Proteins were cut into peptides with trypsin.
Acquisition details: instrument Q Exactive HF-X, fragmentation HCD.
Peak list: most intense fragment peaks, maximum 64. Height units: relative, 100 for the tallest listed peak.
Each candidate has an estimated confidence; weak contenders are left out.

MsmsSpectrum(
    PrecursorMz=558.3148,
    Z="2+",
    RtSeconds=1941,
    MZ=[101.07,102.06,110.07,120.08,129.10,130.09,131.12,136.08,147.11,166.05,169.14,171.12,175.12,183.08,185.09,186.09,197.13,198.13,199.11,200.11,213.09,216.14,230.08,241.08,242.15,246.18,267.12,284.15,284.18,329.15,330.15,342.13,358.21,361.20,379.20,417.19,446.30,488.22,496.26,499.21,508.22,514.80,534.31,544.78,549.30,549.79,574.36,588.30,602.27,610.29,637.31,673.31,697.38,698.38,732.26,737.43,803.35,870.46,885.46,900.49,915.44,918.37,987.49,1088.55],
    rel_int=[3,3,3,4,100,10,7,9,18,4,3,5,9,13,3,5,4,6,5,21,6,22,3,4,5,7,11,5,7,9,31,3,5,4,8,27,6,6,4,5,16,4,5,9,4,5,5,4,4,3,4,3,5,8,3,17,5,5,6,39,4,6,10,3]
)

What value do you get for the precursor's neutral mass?
The expression (m/z − 1.00728) × 2 evaluates to 1114.615 Da.

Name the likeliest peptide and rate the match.
SKYYQSIVK, probability 0.99

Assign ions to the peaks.
- imm. Q, 101.07
- y1-H2O, 129.10
- y1-NH3, 130.09
- imm. Y, 136.08
- y1, 147.11
- b2-H2O, 198.13
- b2-NH3, 199.11
- b2, 216.14
- y2, 246.18
- b3-H2O, 361.20
- b3, 379.20
- y4, 446.30
- y8^2, 514.80
- y5, 574.36
- y6, 737.43
- y7, 900.49

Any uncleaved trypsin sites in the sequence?
1 (after K2).

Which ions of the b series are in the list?
b2 and b3.